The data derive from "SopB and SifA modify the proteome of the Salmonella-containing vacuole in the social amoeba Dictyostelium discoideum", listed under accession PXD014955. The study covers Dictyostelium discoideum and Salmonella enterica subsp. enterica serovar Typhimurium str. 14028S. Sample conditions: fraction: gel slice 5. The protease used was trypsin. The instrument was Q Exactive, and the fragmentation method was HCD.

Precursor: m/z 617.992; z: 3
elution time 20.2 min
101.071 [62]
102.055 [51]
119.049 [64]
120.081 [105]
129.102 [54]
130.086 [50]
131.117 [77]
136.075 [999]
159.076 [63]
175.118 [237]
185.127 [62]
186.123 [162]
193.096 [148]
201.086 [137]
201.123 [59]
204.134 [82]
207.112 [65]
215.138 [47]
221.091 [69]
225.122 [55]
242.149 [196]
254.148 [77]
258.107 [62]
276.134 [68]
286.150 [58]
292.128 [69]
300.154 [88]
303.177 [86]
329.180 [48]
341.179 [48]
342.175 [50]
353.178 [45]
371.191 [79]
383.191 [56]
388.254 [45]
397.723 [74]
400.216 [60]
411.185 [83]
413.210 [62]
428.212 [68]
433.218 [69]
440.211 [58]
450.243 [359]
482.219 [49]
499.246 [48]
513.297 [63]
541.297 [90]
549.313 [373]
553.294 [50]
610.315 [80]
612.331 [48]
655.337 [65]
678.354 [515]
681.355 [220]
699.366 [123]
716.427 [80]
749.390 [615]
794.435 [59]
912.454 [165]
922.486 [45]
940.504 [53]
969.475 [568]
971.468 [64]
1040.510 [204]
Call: IQEGIASLAGYAEVFQR, probability 99%
Elemental formula: C83H130N22O26
Monoisotopic mass: 1850.9527 Da
Bonds covered: 15 of 16
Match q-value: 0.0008
Taxon: Dictyostelium discoideum
Stretches of unproven order: I1-Q2
Fragment matches:
immonium Q 101.07
immonium E 102.06
immonium F 120.08
immonium Y 136.08
int. AS 159.08
y1 175.12
int. IA 185.13
int. GY-CO 193.10
int. AE 201.09
int. SL 201.12
int. GY 221.09
b2-NH3 225.12
b2 242.15
int. QE 258.11
int. FQ 276.13
y2-NH3 286.15
int. AGY 292.13
int. EGI 300.15
y2 303.18
int. GIAS 329.18
b3-H2O 353.18
b3 371.19
a4 400.22
b4-NH3 411.19
b4 428.21
y3-NH3 433.22
y3 450.24
a5 513.30
b5 541.30
y4 549.31
b6 612.33
y5 678.35
b7-H2O 681.36
b7 699.37
y6 749.39
b8-H2O 794.44
y7 912.45
b10 940.50
y8 969.48
y9 1040.51